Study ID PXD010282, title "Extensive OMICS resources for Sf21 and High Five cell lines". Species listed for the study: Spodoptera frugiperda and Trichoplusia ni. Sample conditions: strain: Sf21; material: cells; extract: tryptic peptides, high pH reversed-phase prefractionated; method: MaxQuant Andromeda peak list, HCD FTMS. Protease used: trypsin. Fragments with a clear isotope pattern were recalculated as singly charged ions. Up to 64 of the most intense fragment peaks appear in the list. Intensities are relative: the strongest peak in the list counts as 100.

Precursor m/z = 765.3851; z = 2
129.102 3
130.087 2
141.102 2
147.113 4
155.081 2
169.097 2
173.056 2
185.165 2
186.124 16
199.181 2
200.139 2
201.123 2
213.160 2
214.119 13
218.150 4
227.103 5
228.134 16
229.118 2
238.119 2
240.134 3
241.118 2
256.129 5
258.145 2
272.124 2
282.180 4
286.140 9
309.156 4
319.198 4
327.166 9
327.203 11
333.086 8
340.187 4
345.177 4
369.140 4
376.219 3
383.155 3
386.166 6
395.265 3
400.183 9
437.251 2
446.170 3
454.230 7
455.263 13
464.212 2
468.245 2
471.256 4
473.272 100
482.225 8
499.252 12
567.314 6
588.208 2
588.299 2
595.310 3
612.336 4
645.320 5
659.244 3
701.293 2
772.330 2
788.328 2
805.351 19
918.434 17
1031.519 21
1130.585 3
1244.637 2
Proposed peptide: GDINVLIC[+57.0215]GDPGTAK
Conf.: 0.99
Modified residues: carbamidomethylation on C8
Molecular formula: C64H108N18O23S
Monoisotopic mass: 1528.7555 Da
Precursor error: +0.1 ppm
Share of listed intensity explained: 83%
Measured neutral mass: 1528.756 Da
Interpreted peaks: {"y5": 473.272, "y10": 1031.519, "y8": 805.351, "y9": 918.434, "NV-CO internal": 186.124, "IN internal": 228.134, "NV internal": 214.119, "y5-H2O": 455.263, "b5": 499.252, "INV internal": 327.203, "b3": 286.140, "PGTA internal": 327.166, "b4": 400.183, "b5-NH3": 482.225, "C[+57.0215]GD internal": 333.086, "y7": 645.320, "PGT internal": 256.129, "a5": 471.256, "y2": 218.150, "b6": 612.336, "y1": 147.113, "y3": 319.198, "y1-H2O": 129.102, "b4-NH3": 383.155, "y11": 1130.585, "b6-NH3": 595.310, "IC[+57.0215]GD internal": 446.170, "y4": 376.219, "y2-NH3": 201.123, "VL internal": 213.160, "y6": 588.299, "y2-H2O": 200.139, "a3": 258.145, "y1-NH3": 130.087, "b2": 173.056, "PG internal": 155.081, "VL-CO internal": 185.165, "y12": 1244.637, "PGT-H2O internal": 238.119, "DI internal": 229.118, "y8-NH3": 788.328}